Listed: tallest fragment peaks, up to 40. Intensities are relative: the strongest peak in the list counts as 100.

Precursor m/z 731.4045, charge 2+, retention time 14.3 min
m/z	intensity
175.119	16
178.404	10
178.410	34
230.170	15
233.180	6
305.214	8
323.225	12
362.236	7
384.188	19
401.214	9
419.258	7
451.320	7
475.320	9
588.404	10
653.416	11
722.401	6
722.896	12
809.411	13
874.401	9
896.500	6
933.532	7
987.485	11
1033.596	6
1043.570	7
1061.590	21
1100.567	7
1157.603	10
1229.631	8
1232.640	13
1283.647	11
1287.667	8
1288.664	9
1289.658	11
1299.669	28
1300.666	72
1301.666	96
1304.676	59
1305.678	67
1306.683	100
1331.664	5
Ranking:
1. [TMTpro]-GLLSNSGQPER	confident, 99%
PTMs: a TMTpro tag on the N-terminus | Calculated monoisotopic mass: 1460.7908 Da | Mass error: +2.5 ppm | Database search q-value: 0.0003 | Source protein: Ras GTPase-activating protein-binding protein 2 (G3BP2, Q9UN86) | Organism: Homo sapiens | Precursor neutral mass: 1460.794 Da | Residues the ladder does not order: S4-G7, P9-E10
Peak labels: b8 at 1061.590; y3-NH3 at 384.188; y1 at 175.119; y9 at 987.485; b3 at 588.404; b2 at 475.320; y3 at 401.214; y8 at 874.401; cleaved tag at 305.214; b7 at 933.532; b1 at 362.236; y10 at 1100.567; precursor-H2O++ at 722.401; a8 at 1033.596

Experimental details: The material is from Homo sapiens. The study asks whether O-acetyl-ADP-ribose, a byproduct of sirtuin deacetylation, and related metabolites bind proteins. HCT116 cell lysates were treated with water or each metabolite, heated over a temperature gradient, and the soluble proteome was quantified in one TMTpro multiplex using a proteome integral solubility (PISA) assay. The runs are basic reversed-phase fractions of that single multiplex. The sample: strain: HCT116; material: cell lysate; extract: soluble fraction after 48-58 °C heat gradient; multiplexed treatments: water control, O-acetyl-ADP-ribose, ADP-ribose, nicotinamide, NAD, AMP (1 mM each). Peptides were produced with trypsin as the protease. The measurements used Orbitrap Fusion Lumos as the mass spectrometer and HCD for fragmentation.